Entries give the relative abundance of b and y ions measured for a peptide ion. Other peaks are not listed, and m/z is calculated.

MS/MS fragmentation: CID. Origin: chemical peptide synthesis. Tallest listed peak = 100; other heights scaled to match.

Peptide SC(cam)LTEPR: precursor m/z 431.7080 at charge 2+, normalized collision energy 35
* add_peak(175.119, 1) "y1+"
* add_peak(248.070, 48) "b2+"
* add_peak(272.172, 31) "y2+"
* add_peak(308.177, 1) "y5++"
* add_peak(361.154, 25) "b3+"
* add_peak(388.192, 6) "y6++"
* add_peak(401.214, 14) "y3+"
* add_peak(462.202, 8) "b4+"
* add_peak(502.262, 64) "y4+"
* add_peak(591.244, 9) "b5+"
* add_peak(615.346, 100) "y5+"
* add_peak(688.297, 1) "b6+"
* add_peak(775.377, 1) "y6+"

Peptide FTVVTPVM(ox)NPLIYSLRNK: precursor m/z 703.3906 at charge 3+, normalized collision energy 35
* add_peak(249.123, 3) "b2+"
* add_peak(261.156, 1) "y2+"
* add_peak(309.190, 1) "y5++"
* add_peak(348.192, 3) "b3+"
* add_peak(390.722, 1) "y6++"
* add_peak(417.257, 1) "y3+"
* add_peak(447.260, 7) "b4+"
* add_peak(447.264, 7) "y7++"
* add_peak(530.341, 8) "y4+"
* add_peak(548.308, 8) "b5+"
* add_peak(552.332, 1) "y9++"
* add_peak(609.354, 3) "y10++"
* add_peak(617.373, 2) "y5+"
* add_peak(645.361, 1) "b6+"
* add_peak(682.871, 11) "y11++"
* add_peak(732.406, 2) "y12++"
* add_peak(744.429, 1) "b7+"
* add_peak(780.932, 87) "y13++"
* add_peak(831.456, 100) "y14++"
* add_peak(880.990, 58) "y15++"
* add_peak(891.464, 1) "b8+"
* add_peak(893.520, 1) "y7+"
* add_peak(924.508, 1) "b16++"
* add_peak(930.524, 34) "y16++"
* add_peak(981.048, 2) "y17++"
* add_peak(981.529, 2) "b17++"
* add_peak(1005.507, 1) "b9+"
* add_peak(1006.604, 1) "y8+"
* add_peak(1102.560, 1) "b10+"
* add_peak(1103.657, 1) "y9+"
* add_peak(1215.644, 1) "b11+"
* add_peak(1217.700, 1) "y10+"
* add_peak(1364.735, 1) "y11+"
* add_peak(1491.792, 1) "b13+"

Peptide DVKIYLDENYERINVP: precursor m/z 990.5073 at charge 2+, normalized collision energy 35
* add_peak(343.198, 1) "b3+"
* add_peak(456.282, 1) "b4+"
* add_peak(598.367, 2) "y5+"
* add_peak(619.345, 1) "b5+"
* add_peak(727.410, 1) "y6+"
* add_peak(732.429, 1) "b6+"
* add_peak(769.878, 1) "b12++"
* add_peak(826.420, 13) "b13++"
* add_peak(847.456, 1) "b7+"
* add_peak(883.441, 11) "b14++"
* add_peak(883.460, 11) "y14++"
* add_peak(890.473, 1) "y7+"
* add_peak(932.976, 100) "b15++"
* add_peak(932.994, 100) "y15++"
* add_peak(976.499, 1) "b8+"
* add_peak(1004.516, 1) "y8+"
* add_peak(1090.542, 1) "b9+"
* add_peak(1133.559, 3) "y9+"
* add_peak(1248.585, 2) "y10+"
* add_peak(1253.605, 1) "b10+"
* add_peak(1361.670, 1) "y11+"
* add_peak(1382.647, 1) "b11+"
* add_peak(1524.733, 1) "y12+"
* add_peak(1538.749, 1) "b12+"
* add_peak(1637.817, 1) "y13+"
* add_peak(1651.833, 1) "b13+"
* add_peak(1765.875, 1) "b14+"
* add_peak(1765.912, 1) "y14+"
* add_peak(1864.944, 1) "b15+"
* add_peak(1864.980, 1) "y15+"

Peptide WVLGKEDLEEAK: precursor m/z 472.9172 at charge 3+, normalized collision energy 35
* add_peak(147.113, 1) "y1+"
* add_peak(218.150, 10) "y2+"
* add_peak(238.621, 1) "y4++"
* add_peak(286.155, 15) "b2+"
* add_peak(295.163, 1) "y5++"
* add_peak(347.193, 1) "y3+"
* add_peak(352.677, 1) "y6++"
* add_peak(357.203, 1) "b6++"
* add_peak(399.239, 2) "b3+"
* add_peak(414.716, 1) "b7++"
* add_peak(417.198, 1) "y7++"
* add_peak(456.261, 1) "b4+"
* add_peak(471.258, 1) "b8++"
* add_peak(476.235, 1) "y4+"
* add_peak(481.245, 1) "y8++"
* add_peak(509.756, 13) "y9++"
* add_peak(535.779, 1) "b9++"
* add_peak(566.298, 100) "y10++"
* add_peak(584.355, 1) "b5+"
* add_peak(589.319, 3) "y5+"
* add_peak(600.301, 5) "b10++"
* add_peak(615.832, 27) "y11++"
* add_peak(704.346, 2) "y6+"
* add_peak(713.398, 1) "b6+"
* add_peak(828.425, 1) "b7+"
* add_peak(833.389, 2) "y7+"
* add_peak(941.509, 1) "b8+"
* add_peak(1018.505, 1) "y9+"
* add_peak(1070.552, 1) "b9+"

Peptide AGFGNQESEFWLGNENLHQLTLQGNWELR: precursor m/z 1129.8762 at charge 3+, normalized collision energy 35
* add_peak(333.156, 1) "b4+"
* add_peak(359.188, 1) "y5++"
* add_peak(417.246, 3) "y3+"
* add_peak(447.199, 3) "b5+"
* add_peak(508.270, 1) "y8++"
* add_peak(575.257, 3) "b6+"
* add_peak(603.325, 4) "y4+"
* add_peak(615.336, 1) "y10++"
* add_peak(679.365, 1) "y11++"
* add_peak(704.300, 4) "b7+"
* add_peak(717.368, 5) "y5+"
* add_peak(747.894, 8) "y12++"
* add_peak(774.389, 26) "y6+"
* add_peak(791.332, 3) "b8+"
* add_peak(804.436, 6) "y13++"
* add_peak(861.458, 9) "y14++"
* add_peak(902.448, 17) "y7+"
* add_peak(920.374, 4) "b9+"
* add_peak(925.979, 6) "y15++"
* add_peak(983.000, 12) "y16++"
* add_peak(1011.511, 100) "y17++"
* add_peak(1015.532, 17) "y8+"
* add_peak(1015.953, 17) "b18++"
* add_peak(1067.443, 7) "b10+"
* add_peak(1068.053, 72) "y18++"
* add_peak(1079.983, 4) "b19++"
* add_peak(1116.580, 18) "y9+"
* add_peak(1136.525, 1) "b20++"
* add_peak(1161.093, 73) "y19++"
* add_peak(1187.048, 3) "b21++"
* add_peak(1229.664, 15) "y10+"
* add_peak(1234.627, 55) "y20++"
* add_peak(1243.590, 5) "b22++"
* add_peak(1253.522, 10) "b11+"
* add_peak(1299.148, 12) "y21++"
* add_peak(1307.620, 12) "b23++"
* add_peak(1336.130, 4) "b24++"
* add_peak(1342.664, 74) "y22++"
* add_peak(1357.722, 14) "y11+"
* add_peak(1366.606, 14) "b12+"
* add_peak(1393.152, 4) "b25++"
* add_peak(1407.186, 57) "y23++"
* add_peak(1423.628, 4) "b13+"
* add_peak(1471.215, 6) "y24++"
* add_peak(1486.192, 2) "b26++"
* add_peak(1494.781, 6) "y12+"
* add_peak(1528.236, 10) "y25++"
* add_peak(1537.671, 3) "b14+"
* add_peak(1550.713, 2) "b27++"
* add_peak(1556.747, 11) "y26++"
* add_peak(1607.255, 2) "b28++"
* add_peak(1607.865, 4) "y13+"
* add_peak(1630.281, 1) "y27++"
* add_peak(1658.792, 1) "y28++"
* add_peak(1666.713, 2) "b15+"
* add_peak(1721.908, 2) "y14+"
* add_peak(1780.756, 1) "b16+"
* add_peak(1850.951, 1) "y15+"
* add_peak(1893.840, 1) "b17+"
* add_peak(1964.994, 1) "y16+"

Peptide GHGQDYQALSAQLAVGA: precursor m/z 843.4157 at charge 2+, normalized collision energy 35
* add_peak(246.145, 2) "y3+"
* add_peak(252.109, 1) "b3+"
* add_peak(317.182, 2) "y4+"
* add_peak(380.168, 1) "b4+"
* add_peak(429.180, 2) "b8++"
* add_peak(430.266, 4) "y5+"
* add_peak(495.195, 3) "b5+"
* add_peak(529.239, 2) "b10++"
* add_peak(558.325, 6) "y6+"
* add_peak(628.786, 6) "b12++"
* add_peak(629.362, 4) "y7+"
* add_peak(658.258, 6) "b6+"
* add_peak(685.328, 10) "b13++"
* add_peak(716.394, 9) "y8+"
* add_peak(720.847, 25) "b14++"
* add_peak(770.381, 66) "b15++"
* add_peak(786.317, 14) "b7+"
* add_peak(798.892, 100) "b16++"
* add_peak(814.905, 15) "y16++"
* add_peak(829.478, 11) "y9+"
* add_peak(857.354, 6) "b8+"
* add_peak(900.515, 4) "y10+"
* add_peak(970.438, 25) "b9+"
* add_peak(1028.573, 6) "y11+"
* add_peak(1057.470, 8) "b10+"
* add_peak(1128.507, 6) "b11+"
* add_peak(1191.637, 5) "y12+"
* add_peak(1256.565, 5) "b12+"
* add_peak(1306.664, 1) "y13+"
* add_peak(1369.650, 7) "b13+"
* add_peak(1434.722, 1) "y14+"
* add_peak(1440.687, 4) "b14+"
* add_peak(1491.744, 1) "y15+"
* add_peak(1596.776, 1) "b16+"